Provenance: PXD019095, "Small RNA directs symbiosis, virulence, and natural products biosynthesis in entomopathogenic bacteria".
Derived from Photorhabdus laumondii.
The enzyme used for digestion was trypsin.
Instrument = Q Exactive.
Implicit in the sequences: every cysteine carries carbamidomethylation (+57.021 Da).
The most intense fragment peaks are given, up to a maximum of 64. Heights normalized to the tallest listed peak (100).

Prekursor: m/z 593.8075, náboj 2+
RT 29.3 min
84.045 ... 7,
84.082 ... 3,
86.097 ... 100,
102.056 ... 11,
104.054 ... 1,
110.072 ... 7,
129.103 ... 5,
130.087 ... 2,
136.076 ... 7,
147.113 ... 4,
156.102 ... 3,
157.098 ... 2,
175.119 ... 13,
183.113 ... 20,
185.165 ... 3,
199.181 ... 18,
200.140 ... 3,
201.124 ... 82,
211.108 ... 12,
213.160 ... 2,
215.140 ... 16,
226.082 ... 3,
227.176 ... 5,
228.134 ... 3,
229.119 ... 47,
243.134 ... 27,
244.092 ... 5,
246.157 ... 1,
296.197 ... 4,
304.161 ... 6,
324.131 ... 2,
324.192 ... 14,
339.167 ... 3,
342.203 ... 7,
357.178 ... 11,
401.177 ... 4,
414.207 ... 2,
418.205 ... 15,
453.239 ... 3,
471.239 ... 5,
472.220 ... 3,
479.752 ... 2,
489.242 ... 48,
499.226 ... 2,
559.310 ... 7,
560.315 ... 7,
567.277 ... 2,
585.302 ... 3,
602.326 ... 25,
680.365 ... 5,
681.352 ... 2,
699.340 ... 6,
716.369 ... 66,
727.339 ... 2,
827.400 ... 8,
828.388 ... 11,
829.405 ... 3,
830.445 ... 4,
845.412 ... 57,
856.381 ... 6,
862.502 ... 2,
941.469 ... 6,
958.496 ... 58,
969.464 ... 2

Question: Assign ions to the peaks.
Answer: 175.12 (y_1) | 304.16 (y_2) | 418.21 (y_3) | 489.24 (y_4) | 602.33 (y_5) | 716.37 (y_6) | 845.41 (y_7) | 958.50 (y_8) | 479.75 (y_8^2) | 229.12 (b_2) | 342.20 (b_3) | 401.18 (y_3-NH3) | 471.24 (y_4-H2O) | 472.22 (y_4-NH3) | 699.34 (y_6-NH3) | 827.40 (y_7-H2O) | 828.39 (y_7-NH3) | 414.21 (y_7-H2O^2) | 941.47 (y_8-NH3) | 211.11 (b_2-H2O) | 324.19 (b_3-H2O) | 453.24 (b_4-H2O) | 567.28 (b_5-H2O) | 680.37 (b_6-H2O) | 681.35 (b_6-NH3) | 102.06 (a_1) | 201.12 (a_2) | 185.17 (internal VL-CO) | 200.14 (internal NL-CO) | 213.16 (internal VL) | 215.14 (internal LE-CO) | 226.08 (internal EN-H2O) | 228.13 (internal NL) | 243.13 (internal LE) | 244.09 (internal EN) | 339.17 (internal LEN-H2O) | 357.18 (internal LEN) | 84.05 (E-H2O immonium) | 86.10 (L/I immonium) | 829.41 (y_7-NH3+i)

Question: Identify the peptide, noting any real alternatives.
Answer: EVLENLANER, probability 0.99